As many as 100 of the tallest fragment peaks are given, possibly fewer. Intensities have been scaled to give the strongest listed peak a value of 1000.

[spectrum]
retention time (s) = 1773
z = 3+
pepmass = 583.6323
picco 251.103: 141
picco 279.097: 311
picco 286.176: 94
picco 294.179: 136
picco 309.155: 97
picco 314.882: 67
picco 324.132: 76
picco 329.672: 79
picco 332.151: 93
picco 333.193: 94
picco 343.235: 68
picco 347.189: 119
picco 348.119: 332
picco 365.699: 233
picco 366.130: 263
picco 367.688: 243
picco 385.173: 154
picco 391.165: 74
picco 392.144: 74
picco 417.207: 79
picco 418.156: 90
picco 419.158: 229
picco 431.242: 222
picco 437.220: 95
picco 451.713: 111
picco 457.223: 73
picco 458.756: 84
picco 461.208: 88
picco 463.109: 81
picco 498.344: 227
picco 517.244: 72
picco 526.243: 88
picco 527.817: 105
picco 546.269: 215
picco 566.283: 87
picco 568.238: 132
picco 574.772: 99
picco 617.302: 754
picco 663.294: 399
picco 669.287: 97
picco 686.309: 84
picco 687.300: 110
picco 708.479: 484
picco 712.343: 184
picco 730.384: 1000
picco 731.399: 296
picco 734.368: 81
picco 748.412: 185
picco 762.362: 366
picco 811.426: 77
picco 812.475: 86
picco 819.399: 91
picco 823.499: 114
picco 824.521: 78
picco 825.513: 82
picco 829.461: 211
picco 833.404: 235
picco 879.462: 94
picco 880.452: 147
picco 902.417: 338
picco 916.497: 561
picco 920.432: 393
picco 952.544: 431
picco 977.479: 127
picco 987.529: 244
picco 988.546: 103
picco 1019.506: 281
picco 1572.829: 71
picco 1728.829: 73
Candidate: KLTC[+57.0215]C[+57.0215]VASVIADHFK - almost certain
Modified residues: carbamidomethylation on C4 and carbamidomethylation on C5; Error: +0.1 ppm; Matched intensity: 49%; Order not fixed by the main ion series: K1-T3, F14-K15
Identified fragments: 730.384 y6 | 617.302 y5 | 916.497 y8 | 663.294 b5 | 920.432 b8 | 762.362 b6 | 902.417 b8-18 | 1019.506 b9 | 987.529 y9 | 833.404 b7 | 365.699 y6^2 | 431.242 y3 | 546.269 y4 | 829.461 y7 | 294.179 y2 | 451.713 b8-18^2 | 309.155 y5^2 | 332.151 b5^2 | 458.756 y8^2 | 734.368 a6 | 417.207 b7^2 | 324.132 int ADH | 343.235 b3

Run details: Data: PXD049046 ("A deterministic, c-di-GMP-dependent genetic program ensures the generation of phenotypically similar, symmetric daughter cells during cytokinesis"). This one is from Myxococcus xanthus. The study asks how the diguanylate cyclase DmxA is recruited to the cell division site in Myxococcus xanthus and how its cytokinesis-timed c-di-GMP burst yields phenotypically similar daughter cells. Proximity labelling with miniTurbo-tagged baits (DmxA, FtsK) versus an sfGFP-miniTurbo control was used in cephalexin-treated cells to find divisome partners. Conditions of this sample: material: cells; treatment: biotin 100 µM and cephalexin 35 µg/ml; time: 4 h; medium: 1% CTT liquid medium; extract: streptavidin enrichment of biotinylated proteins, on-bead tryptic digest. enzyme=trypsin. The fragmentation method was HCD, and the measurements were made on Orbitrap Exploris 480.